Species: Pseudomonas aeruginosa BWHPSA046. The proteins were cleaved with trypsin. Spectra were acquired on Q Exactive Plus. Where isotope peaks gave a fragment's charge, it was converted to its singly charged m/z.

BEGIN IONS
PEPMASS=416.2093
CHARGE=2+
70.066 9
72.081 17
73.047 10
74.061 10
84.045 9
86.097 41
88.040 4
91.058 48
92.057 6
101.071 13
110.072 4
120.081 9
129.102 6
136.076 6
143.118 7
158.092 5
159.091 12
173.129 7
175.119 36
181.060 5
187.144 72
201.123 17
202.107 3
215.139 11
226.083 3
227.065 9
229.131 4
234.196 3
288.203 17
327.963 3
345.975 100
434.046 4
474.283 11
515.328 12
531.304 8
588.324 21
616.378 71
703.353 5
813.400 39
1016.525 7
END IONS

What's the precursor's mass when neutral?
830.404 Da [(m/z − 1.00728) × 2].

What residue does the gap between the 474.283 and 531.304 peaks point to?
Measured gap 57.021 versus residue mass 57.021: a match to glycine (G).

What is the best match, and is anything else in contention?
{"QDGGWLR": "99%"}

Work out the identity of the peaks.
175.119,y1
288.203,y2
474.283,y3
531.304,y4
588.324,y5
703.353,y6
158.092,y1-NH3
226.083,b2-H2O
227.065,b2-NH3
101.071,a1
84.045,Q-NH3 immonium
86.097,L/I immonium
88.040,D immonium
159.091,W immonium

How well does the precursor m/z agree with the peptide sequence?
From the calculated m/z, 416.2090, an error of +0.7 ppm follows.

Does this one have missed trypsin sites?
Zero missed sites.